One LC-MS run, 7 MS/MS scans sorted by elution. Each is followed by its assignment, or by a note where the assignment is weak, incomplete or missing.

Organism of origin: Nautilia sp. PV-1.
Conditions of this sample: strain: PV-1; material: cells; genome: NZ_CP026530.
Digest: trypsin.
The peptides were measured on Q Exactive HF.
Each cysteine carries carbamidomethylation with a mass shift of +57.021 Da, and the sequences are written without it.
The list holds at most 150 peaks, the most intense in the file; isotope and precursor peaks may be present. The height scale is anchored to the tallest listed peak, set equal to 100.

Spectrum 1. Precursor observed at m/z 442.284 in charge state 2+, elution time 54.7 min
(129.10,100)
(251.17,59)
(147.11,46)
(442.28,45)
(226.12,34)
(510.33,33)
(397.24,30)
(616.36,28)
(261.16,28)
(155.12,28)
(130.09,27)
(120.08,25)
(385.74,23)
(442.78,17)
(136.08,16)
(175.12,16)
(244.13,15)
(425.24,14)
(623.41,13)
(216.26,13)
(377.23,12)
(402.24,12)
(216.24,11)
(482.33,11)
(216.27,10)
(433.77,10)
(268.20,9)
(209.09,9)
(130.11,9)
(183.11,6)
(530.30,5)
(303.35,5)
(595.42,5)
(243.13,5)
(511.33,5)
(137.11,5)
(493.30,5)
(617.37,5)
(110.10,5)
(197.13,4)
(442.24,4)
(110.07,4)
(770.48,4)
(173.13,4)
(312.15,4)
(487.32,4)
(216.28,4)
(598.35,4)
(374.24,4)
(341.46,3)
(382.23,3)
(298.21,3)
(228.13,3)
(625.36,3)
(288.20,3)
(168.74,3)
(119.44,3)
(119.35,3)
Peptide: unidentified

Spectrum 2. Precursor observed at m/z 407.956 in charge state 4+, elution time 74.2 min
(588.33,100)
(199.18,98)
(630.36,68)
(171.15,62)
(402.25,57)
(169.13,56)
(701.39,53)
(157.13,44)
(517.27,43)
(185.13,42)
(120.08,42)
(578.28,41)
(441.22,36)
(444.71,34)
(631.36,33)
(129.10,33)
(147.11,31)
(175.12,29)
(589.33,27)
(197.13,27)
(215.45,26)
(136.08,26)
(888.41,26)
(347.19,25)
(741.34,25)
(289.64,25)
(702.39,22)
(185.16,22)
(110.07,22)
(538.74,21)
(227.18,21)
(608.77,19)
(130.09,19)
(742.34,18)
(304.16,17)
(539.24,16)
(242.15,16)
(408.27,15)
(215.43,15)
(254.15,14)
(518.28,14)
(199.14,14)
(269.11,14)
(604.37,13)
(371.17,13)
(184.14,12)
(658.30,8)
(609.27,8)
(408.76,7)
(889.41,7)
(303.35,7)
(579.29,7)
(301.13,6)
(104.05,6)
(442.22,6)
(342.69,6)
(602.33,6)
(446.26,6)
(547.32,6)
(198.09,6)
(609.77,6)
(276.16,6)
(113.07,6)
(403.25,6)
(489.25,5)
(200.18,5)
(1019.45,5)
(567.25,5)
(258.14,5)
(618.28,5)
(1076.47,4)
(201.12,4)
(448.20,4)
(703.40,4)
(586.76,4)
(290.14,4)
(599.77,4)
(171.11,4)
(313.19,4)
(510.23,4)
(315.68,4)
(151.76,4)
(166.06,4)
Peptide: unknown

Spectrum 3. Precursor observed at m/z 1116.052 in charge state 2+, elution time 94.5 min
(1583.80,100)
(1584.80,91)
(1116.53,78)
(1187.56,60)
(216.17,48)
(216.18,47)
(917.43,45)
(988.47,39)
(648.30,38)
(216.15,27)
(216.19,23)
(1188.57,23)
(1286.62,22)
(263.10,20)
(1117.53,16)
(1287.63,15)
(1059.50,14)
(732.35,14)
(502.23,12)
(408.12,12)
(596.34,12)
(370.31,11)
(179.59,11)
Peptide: FDVSAQPTVVAGAAGGAAGGAGEE[+14.0157]K, very low, 20%; else FDVSAQPTVVAGAAGGAAGGAGE[+14.0157]EK, very low, 20%
The site of the modification is ambiguous.
Explained peaks under the best match:
263.10  b2
502.23  b5-H2O
648.30  b6
732.35  y8
917.43  y11
988.47  y12
1059.50  y13
1187.56  y15
1188.57  y15 isotope
1286.62  y16
1287.63  y16 isotope
1583.80  y19
1584.80  y19 isotope

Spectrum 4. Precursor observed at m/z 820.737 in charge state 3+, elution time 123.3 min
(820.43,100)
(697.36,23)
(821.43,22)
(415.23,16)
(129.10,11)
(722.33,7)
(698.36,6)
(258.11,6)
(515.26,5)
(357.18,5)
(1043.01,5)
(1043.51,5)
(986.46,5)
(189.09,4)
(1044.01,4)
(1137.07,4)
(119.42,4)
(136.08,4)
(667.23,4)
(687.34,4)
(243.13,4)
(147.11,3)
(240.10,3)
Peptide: TSSVIEIISEEKEDAMPANPNGK picked at isotope +1, high, 90%
Source protein: Fructose-1,6-bisphosphatase class 1 (fbp, B9L5J9)
Protein positions: 55-77
Explained peaks:
129.10  y1-H2O
147.11  y1
189.09  b2
243.13  int IE
258.11  b3-H2O
357.18  b4-H2O
415.23  y4
697.36  y7
698.36  y7 isotope
986.46  y18++
1043.01  y19++
1043.51  y19++ isotope
1044.01  y19++ 2nd isotope

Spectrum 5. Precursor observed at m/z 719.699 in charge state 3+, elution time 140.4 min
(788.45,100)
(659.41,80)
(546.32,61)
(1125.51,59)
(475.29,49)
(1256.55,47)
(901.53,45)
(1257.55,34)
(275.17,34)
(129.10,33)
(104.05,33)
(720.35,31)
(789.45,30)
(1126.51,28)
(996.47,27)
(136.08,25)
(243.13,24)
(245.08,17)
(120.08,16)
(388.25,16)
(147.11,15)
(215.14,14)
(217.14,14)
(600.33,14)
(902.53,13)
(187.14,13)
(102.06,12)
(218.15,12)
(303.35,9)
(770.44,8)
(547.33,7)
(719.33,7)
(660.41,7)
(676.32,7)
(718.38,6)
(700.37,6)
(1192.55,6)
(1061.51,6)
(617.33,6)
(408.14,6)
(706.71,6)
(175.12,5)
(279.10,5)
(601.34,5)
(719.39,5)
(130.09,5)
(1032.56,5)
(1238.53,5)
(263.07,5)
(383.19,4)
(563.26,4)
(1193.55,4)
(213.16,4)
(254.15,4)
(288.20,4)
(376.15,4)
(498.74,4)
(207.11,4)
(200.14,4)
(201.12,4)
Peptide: not identified

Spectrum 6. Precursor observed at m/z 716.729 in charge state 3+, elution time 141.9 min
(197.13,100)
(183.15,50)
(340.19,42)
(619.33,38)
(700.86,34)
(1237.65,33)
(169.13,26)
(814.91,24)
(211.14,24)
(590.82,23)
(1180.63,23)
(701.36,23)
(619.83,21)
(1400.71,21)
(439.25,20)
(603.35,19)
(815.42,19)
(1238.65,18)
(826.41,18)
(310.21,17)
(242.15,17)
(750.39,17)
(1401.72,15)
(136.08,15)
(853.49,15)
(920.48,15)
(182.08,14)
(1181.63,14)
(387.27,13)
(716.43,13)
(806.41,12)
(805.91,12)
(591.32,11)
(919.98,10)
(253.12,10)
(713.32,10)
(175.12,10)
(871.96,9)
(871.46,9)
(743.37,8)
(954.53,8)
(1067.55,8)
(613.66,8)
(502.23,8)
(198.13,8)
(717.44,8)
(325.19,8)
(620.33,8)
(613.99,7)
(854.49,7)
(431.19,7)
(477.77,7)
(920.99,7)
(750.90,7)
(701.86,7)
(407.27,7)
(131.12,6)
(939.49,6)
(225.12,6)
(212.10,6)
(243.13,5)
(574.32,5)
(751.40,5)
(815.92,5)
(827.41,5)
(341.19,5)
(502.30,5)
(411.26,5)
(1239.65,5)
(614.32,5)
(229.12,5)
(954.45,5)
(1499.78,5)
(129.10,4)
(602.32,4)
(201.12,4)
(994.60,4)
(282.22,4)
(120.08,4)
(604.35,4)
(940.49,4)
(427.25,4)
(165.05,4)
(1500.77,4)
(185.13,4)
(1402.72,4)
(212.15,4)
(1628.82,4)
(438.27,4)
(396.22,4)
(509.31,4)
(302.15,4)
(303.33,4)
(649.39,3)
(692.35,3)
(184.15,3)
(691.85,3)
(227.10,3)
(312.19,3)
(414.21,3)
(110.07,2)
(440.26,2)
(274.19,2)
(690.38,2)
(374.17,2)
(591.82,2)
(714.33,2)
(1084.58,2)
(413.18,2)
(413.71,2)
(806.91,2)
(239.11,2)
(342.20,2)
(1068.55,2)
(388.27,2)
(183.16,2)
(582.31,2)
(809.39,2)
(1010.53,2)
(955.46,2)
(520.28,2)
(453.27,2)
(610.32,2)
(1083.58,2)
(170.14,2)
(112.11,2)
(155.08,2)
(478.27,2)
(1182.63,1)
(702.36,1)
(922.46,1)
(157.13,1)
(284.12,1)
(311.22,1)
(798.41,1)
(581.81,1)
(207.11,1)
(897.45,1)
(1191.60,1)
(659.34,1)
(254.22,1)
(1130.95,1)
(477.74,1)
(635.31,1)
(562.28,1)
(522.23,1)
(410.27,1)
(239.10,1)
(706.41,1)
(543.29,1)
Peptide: [+26.0157]-LGLPIEVYGPETHITDIVR, high, 85%
Source protein: ATP-citrate synthase (ATP-citrate (Pro-S-)-lyase) (NAMH_0713, B9L916)
Protein positions: 415-433
Explained peaks:
110.07  imm(H)
112.11  a1
136.08  imm(Y)
155.08  int GP
169.13  a2
170.14  a2 isotope
175.12  y1
183.15  int LP-CO
184.15  int LP-CO isotope
197.13  b2
198.13  b2 isotope
201.12  int EV-CO
211.14  int LP
212.15  int LP isotope
225.12  int IE-H2O
227.10  int PE
229.12  int EV
239.11  int TH
243.13  int IE
274.19  y2
282.22  a3
284.12  int GPE
310.21  b3
311.22  b3 isotope
340.19  int PIE
341.19  int PIE isotope
342.20  int IEV
387.27  y3
388.27  y3 isotope
407.27  b4
427.25  y7++
439.25  int PIEV
440.26  int PIEV isotope
453.27  int LPIE
477.77  y8++
478.27  y8++ isotope
502.30  y4
581.81  y10-H2O++
582.31  y10-H2O++ isotope
590.82  y10++
591.32  y10++ isotope
591.82  y10++ 2nd isotope
602.32  int PIEVY
603.35  y5
604.35  y5 isotope
610.32  y11-H2O++
613.66  y16+++
613.99  y16+++ isotope
614.32  y16+++ 2nd isotope
619.33  y11++
619.83  y11++ isotope
620.33  y11++ 2nd isotope
649.39  b6
659.34  int PIEVYG
691.85  y12-H2O++
692.35  y12-H2O++ isotope
700.86  y12++
701.36  y12++ isotope
701.86  y12++ 2nd isotope
702.36  y12++ 3rd isotope
750.39  y13++
750.90  y13++ isotope
751.40  y13++ 2nd isotope
805.91  y14-H2O++
806.41  y14-H2O++ isotope
806.91  y14-H2O++ 2nd isotope
814.91  y14++
815.42  y14++ isotope
815.92  y14++ 2nd isotope
853.49  y7
854.49  y7 isotope
871.46  y15++
871.96  y15++ isotope
919.98  y16++
920.48  y16++ isotope
920.99  y16++ 2nd isotope
954.53  y8
1083.58  y9
1084.58  y9 isotope
1180.63  y10
1181.63  y10 isotope
1182.63  y10 2nd isotope
1237.65  y11
1238.65  y11 isotope
1239.65  y11 2nd isotope
1400.71  y12
1401.72  y12 isotope
1402.72  y12 2nd isotope
1499.78  y13
1500.77  y13 isotope
1628.82  y14

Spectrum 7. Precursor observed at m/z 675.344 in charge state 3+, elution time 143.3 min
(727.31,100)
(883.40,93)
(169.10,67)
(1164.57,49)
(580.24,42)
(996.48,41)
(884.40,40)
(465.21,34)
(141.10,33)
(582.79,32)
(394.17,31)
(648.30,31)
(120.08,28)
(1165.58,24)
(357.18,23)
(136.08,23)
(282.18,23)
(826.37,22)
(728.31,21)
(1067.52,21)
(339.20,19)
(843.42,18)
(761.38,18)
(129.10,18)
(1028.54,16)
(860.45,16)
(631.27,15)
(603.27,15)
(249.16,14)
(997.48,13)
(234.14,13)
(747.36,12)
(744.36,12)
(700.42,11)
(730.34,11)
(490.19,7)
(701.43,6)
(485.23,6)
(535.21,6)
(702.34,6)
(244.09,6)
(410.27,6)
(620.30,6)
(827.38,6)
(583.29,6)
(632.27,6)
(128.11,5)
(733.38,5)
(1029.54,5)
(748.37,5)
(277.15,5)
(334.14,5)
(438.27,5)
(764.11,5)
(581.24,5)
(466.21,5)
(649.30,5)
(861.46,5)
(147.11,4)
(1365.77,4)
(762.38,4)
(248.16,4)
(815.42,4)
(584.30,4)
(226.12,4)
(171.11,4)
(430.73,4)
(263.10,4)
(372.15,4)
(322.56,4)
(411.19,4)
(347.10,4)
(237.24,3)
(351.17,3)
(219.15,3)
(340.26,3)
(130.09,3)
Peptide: VYGANE[+14.0157]LVPALGVFDACSK, low, 45%
Explained peaks:
120.08  imm(F)
129.10  y1-H2O
130.09  y1-NH3
136.08  imm(Y)
141.10  int PA-CO
147.11  y1
169.10  int PA
171.11  int LG
234.14  y2
263.10  int FD
282.18  int PAL
334.14  int FDA
339.20  int PALG
347.10  int DAC
394.17  y3
438.27  int PALGV
465.21  y4
466.21  y4 isotope
580.24  y5
581.24  y5 isotope
582.79  y11++
583.29  y11++ isotope
620.30  a6
631.27  b6-NH3
632.27  b6-NH3 isotope
648.30  b6
649.30  b6 isotope
727.31  y6
728.31  y6 isotope
733.38  a7
744.36  b7-NH3
761.38  b7
762.38  b7 isotope
826.37  y7
827.38  y7 isotope
843.42  b8-NH3
860.45  b8
861.46  b8 isotope
883.40  y8
884.40  y8 isotope
996.48  y9
997.48  y9 isotope
1028.54  b10
1029.54  b10 isotope
1067.52  y10
1164.57  y11
1165.58  y11 isotope